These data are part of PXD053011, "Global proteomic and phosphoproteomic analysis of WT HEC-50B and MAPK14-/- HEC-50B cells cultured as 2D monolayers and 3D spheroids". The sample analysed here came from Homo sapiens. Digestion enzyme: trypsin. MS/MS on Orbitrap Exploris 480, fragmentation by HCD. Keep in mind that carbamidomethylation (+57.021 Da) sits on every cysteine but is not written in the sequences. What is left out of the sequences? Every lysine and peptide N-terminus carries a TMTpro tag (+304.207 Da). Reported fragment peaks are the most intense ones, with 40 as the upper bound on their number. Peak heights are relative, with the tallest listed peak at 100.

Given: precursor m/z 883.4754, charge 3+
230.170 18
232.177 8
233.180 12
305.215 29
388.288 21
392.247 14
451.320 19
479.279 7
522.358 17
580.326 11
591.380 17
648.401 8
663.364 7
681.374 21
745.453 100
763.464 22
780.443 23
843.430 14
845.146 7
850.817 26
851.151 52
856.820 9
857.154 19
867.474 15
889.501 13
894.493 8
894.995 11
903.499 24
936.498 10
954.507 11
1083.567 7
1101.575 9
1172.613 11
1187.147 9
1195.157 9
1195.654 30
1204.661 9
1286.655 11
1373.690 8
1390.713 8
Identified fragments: 451.320 (y1) | 522.358 (y2) | 843.430 (y5) | 392.247 (b1) | 479.279 (b2) | 580.326 (b3) | 681.374 (b4) | 780.443 (b5) | 867.474 (b6) | 954.507 (b7) | 1101.575 (b8) | 1172.613 (b9) | 1286.655 (b10) | 1373.690 (b11) | 903.499 (b12^2) | 591.380 (y3-H3PO4) | 648.401 (y4-H3PO4) | 745.453 (y5-H3PO4) | 663.364 (b4-H2O) | 936.498 (b7-H2O) | 1083.567 (b8-H2O) | 894.493 (b12-H2O^2) | 850.817 (precursor-H3PO4^3) | 305.215 (tag ion) | 851.151 (precursor-H3PO4^3 13C) | 894.995 (b12-H2O^2 13C)
Assignment: SSTTVSSFANSKPGS[Phospho]AK
ID confidence: 0.99
Modifications: phosphorylation on S15
Theoretical neutral mass: 2647.4040 Da
Explained intensity: 72%
Cleavages seen: 14 of 16
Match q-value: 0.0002
Protein: Cullin-4B (CUL4B, Q13620)
Precursor neutral mass: 2647.404 Da
Order not fixed by the main ion series: P13-S15